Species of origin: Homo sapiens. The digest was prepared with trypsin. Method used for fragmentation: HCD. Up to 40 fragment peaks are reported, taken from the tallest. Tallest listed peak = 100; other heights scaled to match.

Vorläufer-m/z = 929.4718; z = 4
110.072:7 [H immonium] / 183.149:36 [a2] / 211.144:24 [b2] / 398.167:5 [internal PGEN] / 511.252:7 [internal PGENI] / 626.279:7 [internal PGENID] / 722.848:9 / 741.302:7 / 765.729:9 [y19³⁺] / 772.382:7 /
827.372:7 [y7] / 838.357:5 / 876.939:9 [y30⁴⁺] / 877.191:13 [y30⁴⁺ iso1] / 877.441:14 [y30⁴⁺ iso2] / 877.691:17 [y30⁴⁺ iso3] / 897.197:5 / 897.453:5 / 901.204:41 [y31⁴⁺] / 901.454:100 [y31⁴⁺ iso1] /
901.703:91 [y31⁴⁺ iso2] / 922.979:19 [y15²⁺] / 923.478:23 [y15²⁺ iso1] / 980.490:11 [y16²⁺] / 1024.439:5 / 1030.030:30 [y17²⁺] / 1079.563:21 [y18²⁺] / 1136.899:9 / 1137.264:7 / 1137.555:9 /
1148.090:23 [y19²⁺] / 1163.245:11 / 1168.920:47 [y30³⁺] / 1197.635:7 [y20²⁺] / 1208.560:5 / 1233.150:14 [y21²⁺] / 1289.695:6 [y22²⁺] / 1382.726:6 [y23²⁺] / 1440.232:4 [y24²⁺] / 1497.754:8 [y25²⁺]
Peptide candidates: {"LPPGENIDDWIAVHVVDFFNRINLIYGTMAER": "90%"}
Intensity explained: 88% | Protein's organism: Homo sapiens | Precursor neutral mass: 3713.858 Da | Stretches of unproven order: P3-I7, F18-I25, Y26-R32